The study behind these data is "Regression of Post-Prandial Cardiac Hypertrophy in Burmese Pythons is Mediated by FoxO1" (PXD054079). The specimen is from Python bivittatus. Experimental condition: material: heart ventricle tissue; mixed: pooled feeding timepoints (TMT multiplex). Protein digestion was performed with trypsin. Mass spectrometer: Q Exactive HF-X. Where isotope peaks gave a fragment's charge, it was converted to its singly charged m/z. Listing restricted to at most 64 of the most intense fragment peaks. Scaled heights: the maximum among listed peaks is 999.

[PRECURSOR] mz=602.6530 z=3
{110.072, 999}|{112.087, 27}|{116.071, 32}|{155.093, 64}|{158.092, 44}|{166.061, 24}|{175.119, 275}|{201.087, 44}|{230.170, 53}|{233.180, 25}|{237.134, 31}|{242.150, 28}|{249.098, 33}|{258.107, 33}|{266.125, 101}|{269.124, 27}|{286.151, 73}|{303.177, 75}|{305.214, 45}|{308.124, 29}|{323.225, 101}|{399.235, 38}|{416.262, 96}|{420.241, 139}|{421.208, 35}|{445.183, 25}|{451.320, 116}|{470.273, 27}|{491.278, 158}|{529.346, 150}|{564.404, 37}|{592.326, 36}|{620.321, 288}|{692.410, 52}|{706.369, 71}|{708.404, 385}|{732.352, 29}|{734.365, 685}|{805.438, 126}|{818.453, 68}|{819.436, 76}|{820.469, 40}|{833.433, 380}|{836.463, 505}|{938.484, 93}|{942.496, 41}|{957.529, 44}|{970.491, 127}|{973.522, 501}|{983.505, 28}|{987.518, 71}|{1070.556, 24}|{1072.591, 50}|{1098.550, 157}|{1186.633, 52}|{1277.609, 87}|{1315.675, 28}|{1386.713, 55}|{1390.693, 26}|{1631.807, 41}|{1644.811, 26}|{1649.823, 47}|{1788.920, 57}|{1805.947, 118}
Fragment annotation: no assignments
Best match: no peptide assigned